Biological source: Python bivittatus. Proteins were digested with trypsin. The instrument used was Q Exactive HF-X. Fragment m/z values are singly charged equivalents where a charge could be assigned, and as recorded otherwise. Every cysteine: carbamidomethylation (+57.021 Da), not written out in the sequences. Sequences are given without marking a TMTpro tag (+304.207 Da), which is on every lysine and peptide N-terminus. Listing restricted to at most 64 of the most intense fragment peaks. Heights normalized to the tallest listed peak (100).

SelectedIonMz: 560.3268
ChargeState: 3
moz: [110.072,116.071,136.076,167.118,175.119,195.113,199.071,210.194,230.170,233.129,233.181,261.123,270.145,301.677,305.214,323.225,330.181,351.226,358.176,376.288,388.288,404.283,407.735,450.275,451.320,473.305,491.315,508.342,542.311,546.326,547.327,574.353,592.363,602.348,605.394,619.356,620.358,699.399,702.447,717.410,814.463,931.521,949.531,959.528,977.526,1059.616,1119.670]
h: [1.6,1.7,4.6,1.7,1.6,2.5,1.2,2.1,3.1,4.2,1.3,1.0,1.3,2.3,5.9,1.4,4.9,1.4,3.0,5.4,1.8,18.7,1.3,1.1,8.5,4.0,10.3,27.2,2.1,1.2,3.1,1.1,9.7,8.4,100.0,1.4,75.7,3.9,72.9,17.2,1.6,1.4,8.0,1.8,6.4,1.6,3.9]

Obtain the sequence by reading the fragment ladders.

At charge 3+, a precursor m/z of 560.3268 gives a neutral mass of 1677.959 Da.

Here is the y series, read from the C-terminus and starting from water plus a proton (19.018):
y1 451.320: +432.302 = K(+304.21)
y2 508.342: +57.022 = G
y3 605.394: +97.052 = P
y4 702.447: +97.053 = P
y 1059.616: +357.169 = an open gap
From the last y ion to the whole peptide (MH+): 619.35 = an open gap

b series, reading in from the N-terminus, initial value a proton (1.007):
b1 404.283: +403.276 = V with the terminal +304.21
b2 491.315: +87.032 = S
b3 620.358: +129.043 = E
b4 717.410: +97.052 = P
b5 814.463: +97.053 = P
b6 977.526: +163.063 = Y

This spectrum was matched to VSEPPYPPGK, which has a computed mass of 1677.959 Da.

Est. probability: 0.99
Explained peaks: y(1) = 451.320, y(2) = 508.342, y(3) = 605.394, y(4) = 702.447, y(7) = 1059.616, b(1) = 404.283, b(2) = 491.315, b(3) = 620.358, b(4) = 717.410, b(5) = 814.463, b(6) = 977.526, b(2)-H2O = 473.305, b(3)-H2O = 602.348, b(4)-H2O = 699.399, a(1) = 376.288, a(3) = 592.363, a(6) = 949.531, int PP-CO = 167.118, int PP = 195.113, int PY-CO = 233.129, int PY = 261.123, int PPY = 358.176, immonium Y = 136.076, whole tag = 305.214